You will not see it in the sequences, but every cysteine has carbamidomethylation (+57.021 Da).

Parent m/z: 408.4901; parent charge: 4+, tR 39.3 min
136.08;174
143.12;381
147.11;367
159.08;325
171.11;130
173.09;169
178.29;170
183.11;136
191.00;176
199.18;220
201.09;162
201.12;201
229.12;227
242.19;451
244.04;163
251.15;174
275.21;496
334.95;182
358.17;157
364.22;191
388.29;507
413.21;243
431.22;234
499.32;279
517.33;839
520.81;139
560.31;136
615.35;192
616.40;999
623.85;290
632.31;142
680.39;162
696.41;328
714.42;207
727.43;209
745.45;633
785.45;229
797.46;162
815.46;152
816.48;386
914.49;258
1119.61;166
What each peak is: 147.11 y1 +K | 275.21 y2 +K | 388.29 y3 +L | 517.33 y4 +E | 616.40 y5 +V | 745.45 y6 +E | 816.48 y7 +A | 623.85 y12²⁺ | 680.39 y13²⁺ +I | 159.08 b2 +TG | 714.42 b8 | 815.46 b9 +T | 499.32 y4-H2O | 727.43 y6-H2O | 364.22 y6-H2O²⁺ | 615.35 y12-NH3²⁺ | 696.41 b8-H2O | 797.46 b9-H2O | 143.12 int(GL-CO) | 171.11 int(GL) | 173.09 int(TA) | 201.09 int(AE) | 201.12 int(EV-CO) | 229.12 int(EV) | 242.19 int(IK)
Rank 1: TGLIKGSGTAEVELKK, confident, 99%
Mods: none | Chemical formula: C71H127N19O24 | Calculated monoisotopic mass: 1629.9301 Da | Intensity explained: 73% | Bonds covered: 11 of 15 | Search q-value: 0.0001 | Taxon: Mus musculus | Precursor neutral mass: 1629.931 Da | Stretches of unproven order: T1-G2, K5-G8

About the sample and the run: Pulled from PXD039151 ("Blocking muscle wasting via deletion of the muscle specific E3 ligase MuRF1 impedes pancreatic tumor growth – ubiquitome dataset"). The sample comes from Mus musculus. Experimental condition: material: tibialis anterior muscle (pooled); extract: diGly (K-ε-GG) ubiquitin remnant peptide enrichment. enzyme=trypsin. The instrument was Orbitrap Fusion Lumos, and the fragmentation method was HCD.